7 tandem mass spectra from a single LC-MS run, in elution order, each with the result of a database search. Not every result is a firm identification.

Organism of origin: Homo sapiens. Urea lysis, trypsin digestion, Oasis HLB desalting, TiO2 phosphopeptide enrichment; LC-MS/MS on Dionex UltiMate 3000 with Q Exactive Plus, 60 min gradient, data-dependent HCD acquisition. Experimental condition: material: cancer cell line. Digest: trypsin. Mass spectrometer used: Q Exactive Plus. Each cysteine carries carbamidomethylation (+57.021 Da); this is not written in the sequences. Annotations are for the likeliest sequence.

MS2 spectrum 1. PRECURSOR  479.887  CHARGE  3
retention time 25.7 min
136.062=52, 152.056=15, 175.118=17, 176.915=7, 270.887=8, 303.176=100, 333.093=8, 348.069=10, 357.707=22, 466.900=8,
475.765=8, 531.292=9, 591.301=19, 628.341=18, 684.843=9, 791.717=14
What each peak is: y2 at 303.176, y11-H3PO4++ at 591.301, y5 at 628.341, y1 at 175.118, y4 at 531.292, y8-H3PO4++ at 475.765
Call: ASSSGPRS(ph)PLDQR
Certainty: moderate
Alternatives: ASSS(ph)GPRSPLDQR [very low]; ASS(ph)SGPRSPLDQR [very low]
The peaks do not settle the modification site.
Organism: Homo sapiens

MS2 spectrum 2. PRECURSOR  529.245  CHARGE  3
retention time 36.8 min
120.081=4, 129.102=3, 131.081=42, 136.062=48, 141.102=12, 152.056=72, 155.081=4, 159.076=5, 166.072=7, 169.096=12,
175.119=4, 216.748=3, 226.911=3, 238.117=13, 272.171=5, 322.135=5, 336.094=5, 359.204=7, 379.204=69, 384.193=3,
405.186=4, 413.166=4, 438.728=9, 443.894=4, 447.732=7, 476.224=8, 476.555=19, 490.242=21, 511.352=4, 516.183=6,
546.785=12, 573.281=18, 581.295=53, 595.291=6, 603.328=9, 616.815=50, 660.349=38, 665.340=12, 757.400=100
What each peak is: y7 at 757.400, y7++ at 379.204, y11-H3PO4++ at 581.295, y12-H3PO4++ at 616.815, a2 at 131.081, y6 at 660.349, y4 at 490.242, y13+++ at 476.555, b3-H2O at 238.117, y13-H3PO4++ at 665.340, internal-AP-CO at 141.102, internal-AP at 169.096, y10++ at 546.785, y5 at 603.328, y8-H2O++ at 438.728, y8++ at 447.732, y3 at 359.204, y2 at 272.171, b2 at 159.076, internal-PAS(ph) at 336.094, y1 at 175.119, internal-PG at 155.081
Call: SAPAS(ph)PTHPGLMSPR
Certainty: very high
Formula: C64H105N20O23PS; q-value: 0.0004; Organism: Homo sapiens

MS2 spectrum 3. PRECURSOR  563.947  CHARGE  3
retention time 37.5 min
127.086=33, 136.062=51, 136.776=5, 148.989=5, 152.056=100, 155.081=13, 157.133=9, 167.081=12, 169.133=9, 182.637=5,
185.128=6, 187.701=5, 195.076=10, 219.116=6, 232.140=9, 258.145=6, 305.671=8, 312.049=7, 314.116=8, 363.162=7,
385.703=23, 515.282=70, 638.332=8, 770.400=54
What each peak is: y5 at 515.282, y8 at 770.400, y8++ at 385.703, a2 at 157.133, y5++ at 258.145, b2 at 185.128
Call: LAS(ph)PM(ox)KPVPGTPPSSK
Certainty: low

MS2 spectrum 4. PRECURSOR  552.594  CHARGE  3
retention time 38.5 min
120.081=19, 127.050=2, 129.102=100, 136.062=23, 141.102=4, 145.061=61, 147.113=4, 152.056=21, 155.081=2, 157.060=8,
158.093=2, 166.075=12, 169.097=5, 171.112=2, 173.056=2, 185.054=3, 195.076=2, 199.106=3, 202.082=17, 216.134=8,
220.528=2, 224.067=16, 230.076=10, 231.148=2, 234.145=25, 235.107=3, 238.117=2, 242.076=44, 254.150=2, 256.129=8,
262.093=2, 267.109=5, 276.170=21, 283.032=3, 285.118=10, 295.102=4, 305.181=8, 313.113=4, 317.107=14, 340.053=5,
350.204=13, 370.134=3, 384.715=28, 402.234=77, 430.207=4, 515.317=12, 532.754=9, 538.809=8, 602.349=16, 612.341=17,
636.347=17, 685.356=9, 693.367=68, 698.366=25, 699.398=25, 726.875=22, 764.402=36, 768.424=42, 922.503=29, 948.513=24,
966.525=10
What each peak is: y1-H2O at 129.102, y4 at 402.234, b2 at 145.061, y8-H3PO4 at 768.424, y8-H3PO4++ at 384.715, y2 at 234.145, y7 at 699.398, imm(F) at 120.081, b3 at 202.082, y6 at 602.349, b4 at 317.107, y7++ at 350.204, y5 at 515.317, y10-H3PO4 at 966.525, internal-GGD at 230.076, y10++ at 532.754, internal-PAS at 256.129, y3 at 305.181, y2-H2O at 216.134, y1 at 147.113, b2-H2O at 127.050, internal-PAS-H2O at 238.117
Call: SGGDFKPTS(ph)PSLPASK
Certainty: very high
Formula: C69H111N18O27P; Organism: Homo sapiens

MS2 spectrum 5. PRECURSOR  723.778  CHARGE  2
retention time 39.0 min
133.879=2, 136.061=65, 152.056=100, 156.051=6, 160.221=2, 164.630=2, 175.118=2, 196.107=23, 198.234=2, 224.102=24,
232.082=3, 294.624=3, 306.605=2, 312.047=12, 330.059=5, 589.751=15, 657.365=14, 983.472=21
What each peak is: y9-H3PO4 at 983.472, y10++ at 589.751, y6 at 657.365, y1 at 175.118
Call: TS(ph)PPCS(ph)PANLSR
Certainty: moderate
Alternatives: T(ph)SPPCS(ph)PANLSR [very low]
The peaks do not settle the modification site.
Organism: Homo sapiens

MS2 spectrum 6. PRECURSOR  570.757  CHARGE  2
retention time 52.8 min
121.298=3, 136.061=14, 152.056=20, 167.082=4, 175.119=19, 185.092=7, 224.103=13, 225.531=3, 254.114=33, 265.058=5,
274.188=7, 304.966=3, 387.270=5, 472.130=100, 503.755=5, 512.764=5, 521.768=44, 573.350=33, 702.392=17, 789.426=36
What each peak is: precursor-H3PO4++ at 521.768, y6 at 789.426, b3-H3PO4 at 254.114, y4 at 573.350, y1 at 175.119, y5 at 702.392, internal-PS at 185.092, y2 at 274.188, y3 at 387.270, b2 at 265.058, b2-H3PO4 at 167.082
Call: S(ph)PSSEWLVR
Certainty: high
Alternatives: SPS(ph)SEWLVR [very low]
The peaks do not settle the modification site.
Formula: C47H74N13O18P; Organism: Homo sapiens

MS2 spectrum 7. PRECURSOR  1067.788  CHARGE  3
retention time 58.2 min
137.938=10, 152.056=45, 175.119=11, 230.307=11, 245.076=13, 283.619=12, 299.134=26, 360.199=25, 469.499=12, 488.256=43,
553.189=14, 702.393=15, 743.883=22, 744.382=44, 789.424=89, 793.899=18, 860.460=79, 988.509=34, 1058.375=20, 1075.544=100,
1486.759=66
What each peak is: y10 at 1075.544, y7 at 789.424, y8 at 860.460, y14 at 1486.759, y4 at 488.256, y9 at 988.509, internal-PSN at 299.134, y3 at 360.199, y14++ at 743.883, b10-H3PO4 at 1058.375, y6 at 702.393, internal-ED at 245.076, y1 at 175.119
Call: S(ph)GEDESQEDVLMDEAPSNLSQASTLQANR
Certainty: low
Alternatives: SGEDES(ph)QEDVLMDEAPSNLSQASTLQANR [low]
The peaks do not settle the modification site.
Organism: Homo sapiens